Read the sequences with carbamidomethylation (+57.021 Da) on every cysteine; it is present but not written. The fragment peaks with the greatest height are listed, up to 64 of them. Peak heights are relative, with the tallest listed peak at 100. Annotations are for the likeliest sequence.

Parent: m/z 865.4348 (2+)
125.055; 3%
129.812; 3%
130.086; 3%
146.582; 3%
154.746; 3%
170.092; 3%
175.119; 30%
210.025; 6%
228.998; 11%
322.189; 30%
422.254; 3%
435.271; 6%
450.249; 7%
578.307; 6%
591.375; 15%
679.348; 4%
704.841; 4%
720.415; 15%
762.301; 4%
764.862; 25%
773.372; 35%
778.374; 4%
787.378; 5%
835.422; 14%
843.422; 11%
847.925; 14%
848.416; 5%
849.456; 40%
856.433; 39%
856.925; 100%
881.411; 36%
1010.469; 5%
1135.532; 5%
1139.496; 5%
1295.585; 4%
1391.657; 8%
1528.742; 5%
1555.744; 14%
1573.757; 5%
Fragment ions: 175.119: y1 +R, 435.271: y3 +FL, 591.375: y4 +R, 720.415: y5 +E, 849.456: y6 +E, 704.841: y12++, 773.372: y13++ +H, 322.189: b3 +ALH, 450.249: b5 +GA, 578.307: b6 +Q, 679.348: b7 +T, 881.411: b9 +SD, 1010.469: b10 +E, 1139.496: b11 +E, 1295.585: b12 +R, 1555.744: b14 +FL, 778.374: b14++, 1135.532: y9-NH3, 1391.657: y12-NH3, 1528.742: y13-NH3, 764.862: y13-NH3++, 422.254: a5, 856.433: p-H2O++, 856.925: p-NH3++
Call: ALHGAQTSDEERFLR
Assignment confidence: almost certain, 99%
Modifications: none | Backbone bonds with an ion: 10 of 14 | Measured neutral mass: 1728.855 Da | Residues whose order the peaks leave open: A1-L2, G4-A5, S8-D9, F13-L14

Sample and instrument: Taxon: Mus musculus. Proteins extracted in 4% SDS, acetone precipitated, reduced/alkylated, LysC/trypsin digested, SDB-RPS StageTip desalted; Easy nLC 1000 with 50 cm C18 column, 240 min gradient, Q Exactive Plus DDA top10 HCD; MaxQuant LFQ. The digestion used trypsin. Fragmentation used: HCD.